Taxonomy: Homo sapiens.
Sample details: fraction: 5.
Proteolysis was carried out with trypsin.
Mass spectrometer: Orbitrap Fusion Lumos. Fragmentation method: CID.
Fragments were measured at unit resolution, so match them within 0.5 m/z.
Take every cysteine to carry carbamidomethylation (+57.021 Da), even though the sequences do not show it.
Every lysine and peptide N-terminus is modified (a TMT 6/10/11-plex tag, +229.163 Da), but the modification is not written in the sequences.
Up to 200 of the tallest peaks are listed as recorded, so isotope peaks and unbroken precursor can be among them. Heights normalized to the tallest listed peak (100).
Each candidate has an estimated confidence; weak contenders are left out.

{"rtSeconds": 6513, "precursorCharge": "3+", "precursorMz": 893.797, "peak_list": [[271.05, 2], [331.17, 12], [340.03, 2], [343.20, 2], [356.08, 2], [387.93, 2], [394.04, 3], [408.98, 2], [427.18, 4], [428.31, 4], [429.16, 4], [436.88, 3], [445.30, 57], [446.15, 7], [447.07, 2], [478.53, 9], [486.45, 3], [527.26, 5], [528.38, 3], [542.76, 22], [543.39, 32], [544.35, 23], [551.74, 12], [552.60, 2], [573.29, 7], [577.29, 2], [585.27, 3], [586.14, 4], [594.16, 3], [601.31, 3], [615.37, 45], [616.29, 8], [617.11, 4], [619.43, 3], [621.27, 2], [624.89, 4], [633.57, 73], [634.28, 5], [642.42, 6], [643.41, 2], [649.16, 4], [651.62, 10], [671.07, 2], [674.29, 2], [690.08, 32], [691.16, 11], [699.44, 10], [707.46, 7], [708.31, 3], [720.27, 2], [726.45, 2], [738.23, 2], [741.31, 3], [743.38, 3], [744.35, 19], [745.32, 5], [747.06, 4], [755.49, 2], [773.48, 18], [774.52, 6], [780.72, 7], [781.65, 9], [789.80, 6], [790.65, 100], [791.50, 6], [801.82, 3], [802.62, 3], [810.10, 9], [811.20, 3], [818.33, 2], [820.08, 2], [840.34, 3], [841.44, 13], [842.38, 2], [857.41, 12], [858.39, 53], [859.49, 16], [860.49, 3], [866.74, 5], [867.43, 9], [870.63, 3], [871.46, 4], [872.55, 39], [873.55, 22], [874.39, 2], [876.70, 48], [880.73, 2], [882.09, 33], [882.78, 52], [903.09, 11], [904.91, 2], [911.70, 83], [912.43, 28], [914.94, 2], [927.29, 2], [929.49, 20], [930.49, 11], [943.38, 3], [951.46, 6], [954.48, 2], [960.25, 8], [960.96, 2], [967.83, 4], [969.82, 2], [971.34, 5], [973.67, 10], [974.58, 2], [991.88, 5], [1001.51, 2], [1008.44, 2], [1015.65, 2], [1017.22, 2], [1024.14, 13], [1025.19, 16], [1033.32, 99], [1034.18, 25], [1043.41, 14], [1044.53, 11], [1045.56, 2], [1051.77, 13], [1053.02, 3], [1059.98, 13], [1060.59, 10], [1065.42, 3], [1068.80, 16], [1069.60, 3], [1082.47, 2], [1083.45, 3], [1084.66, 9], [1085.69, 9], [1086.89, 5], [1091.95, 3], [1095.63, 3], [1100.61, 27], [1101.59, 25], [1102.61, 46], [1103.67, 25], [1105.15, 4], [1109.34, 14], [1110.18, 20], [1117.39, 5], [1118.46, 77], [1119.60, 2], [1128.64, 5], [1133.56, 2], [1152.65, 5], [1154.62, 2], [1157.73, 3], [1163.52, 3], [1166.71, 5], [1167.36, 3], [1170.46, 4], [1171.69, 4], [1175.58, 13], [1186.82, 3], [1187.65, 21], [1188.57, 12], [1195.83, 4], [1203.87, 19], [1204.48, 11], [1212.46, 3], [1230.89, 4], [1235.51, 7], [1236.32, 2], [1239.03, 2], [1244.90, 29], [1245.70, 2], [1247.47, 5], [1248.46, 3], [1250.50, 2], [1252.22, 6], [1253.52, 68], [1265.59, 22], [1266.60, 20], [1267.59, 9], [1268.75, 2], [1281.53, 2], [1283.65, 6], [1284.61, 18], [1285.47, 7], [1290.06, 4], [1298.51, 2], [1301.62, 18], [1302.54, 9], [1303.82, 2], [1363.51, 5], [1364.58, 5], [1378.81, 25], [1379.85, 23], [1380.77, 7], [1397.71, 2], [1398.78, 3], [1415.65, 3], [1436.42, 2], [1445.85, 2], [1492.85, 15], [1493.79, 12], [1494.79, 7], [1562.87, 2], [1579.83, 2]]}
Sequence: LTETVVTEYLNSGNANEAVNGVR, secure
Monoisotopic mass: 2678.3714 Da; Measured neutral mass: 2678.369 Da
Fragment ions: b12^2 (790.65); b17^2 (1033.32); b15^2 (911.70); y21^2 or b19^2 (1118.46); b9^2 (633.57); b22^2 (1253.52); y4 (445.30); y8 (858.39); b8 (1102.61); y6 (615.37); b6 (872.55); b10^2 (690.08); y9-17 (912.43); y11 (1100.61); b8+i (1103.67); b10 (1378.81); y5 (544.35); b10+i (1379.85); b9 (1265.59); b6+i (873.55); y12 (1187.65); b9+i (1266.60); y9 (929.49); y7 (744.35); b21^2 (1203.87); b5 (773.48); y13 (1301.62); y13-17 (1284.61); y8+i (859.49); b18^2 (1068.80); b11 (1492.85); y10 (1043.41); b17-18^2 (1024.14); y8-17 (841.44); b20^2 (1175.58); y3 (331.17); y12+i (1188.57); b11+i (1493.79); y10+i (1044.53); y9+i (930.49); b7 (973.67); y13^2 (651.62); b12-18^2 (781.65); y13+i (1302.54); b8-18 (1084.66); b13-18^2 (810.10); y6+i (616.29); b3 (573.29); y4+i (446.15); y13-17+i (1285.47); b5+i (774.52); y7+i (745.32); y8-17+i (842.38); b12 (1579.83); b7+i (974.58); b1 (343.20)